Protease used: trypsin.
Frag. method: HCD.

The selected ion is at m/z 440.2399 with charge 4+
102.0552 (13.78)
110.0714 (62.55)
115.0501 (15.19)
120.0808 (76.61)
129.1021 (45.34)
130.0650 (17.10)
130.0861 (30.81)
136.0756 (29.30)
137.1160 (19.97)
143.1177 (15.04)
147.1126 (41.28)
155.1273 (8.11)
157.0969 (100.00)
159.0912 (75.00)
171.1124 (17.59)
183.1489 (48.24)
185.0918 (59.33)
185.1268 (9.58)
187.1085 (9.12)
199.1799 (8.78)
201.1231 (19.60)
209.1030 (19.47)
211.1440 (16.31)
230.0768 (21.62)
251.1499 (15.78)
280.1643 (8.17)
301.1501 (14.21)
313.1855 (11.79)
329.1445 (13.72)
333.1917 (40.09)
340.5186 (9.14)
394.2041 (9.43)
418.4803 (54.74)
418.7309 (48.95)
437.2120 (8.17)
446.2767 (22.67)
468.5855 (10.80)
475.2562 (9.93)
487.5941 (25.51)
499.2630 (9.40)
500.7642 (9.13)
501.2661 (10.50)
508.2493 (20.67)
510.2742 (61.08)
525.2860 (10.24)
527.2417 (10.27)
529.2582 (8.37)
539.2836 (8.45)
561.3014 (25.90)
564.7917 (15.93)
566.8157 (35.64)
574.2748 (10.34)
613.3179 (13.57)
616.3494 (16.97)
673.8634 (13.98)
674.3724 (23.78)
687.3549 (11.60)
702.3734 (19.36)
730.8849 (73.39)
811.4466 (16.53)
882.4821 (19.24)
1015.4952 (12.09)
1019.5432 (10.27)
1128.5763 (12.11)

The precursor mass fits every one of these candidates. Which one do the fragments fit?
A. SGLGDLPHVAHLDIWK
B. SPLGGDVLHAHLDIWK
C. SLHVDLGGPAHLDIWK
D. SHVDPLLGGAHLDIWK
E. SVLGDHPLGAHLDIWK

Select B (SPLGGDVLHAHLDIWK). Number of matched b and y ions: 6 for A, 19 for B, 7 for C, 6 for D and 7 for E.

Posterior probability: 99%
Ions assigned: 110.0714 (immonium H) | 115.0501 (internal GG) | 129.1021 (y1-H2O) | 130.0861 (y1-NH3) | 143.1177 (internal LG-CO) | 147.1126 (y1) | 157.0969 (a2) | 159.0912 (immonium W) | 171.1124 (internal LG) | 183.1489 (internal PL-CO) | 185.0918 (b2) | 209.1030 (internal HA) | 211.1440 (internal PL) | 230.0768 (internal GGD) | 251.1499 (internal LH) | 280.1643 (b3-H2O) | 329.1445 (internal GGDV) | 333.1917 (y2) | 340.5186 (y8+++) | 394.2041 (b5-H2O) | 418.4803 (y15++++) | 418.7309 (y15++++ 13C) | 437.2120 (internal AHLD) | 446.2767 (y3) | 468.5855 (y12+++) | 487.5941 (y13+++) | 501.2661 (y8-H2O++) | 510.2742 (y8++) | 525.2860 (y14+++) | 527.2417 (b6) | 539.2836 (internal PLGGDV) | 561.3014 (y4) | 566.8157 (y9++) | 616.3494 (y10++) | 673.8634 (y11++) | 702.3734 (y12++) | 730.8849 (y13++) | 811.4466 (y6) | 882.4821 (y7) | 1019.5432 (y8)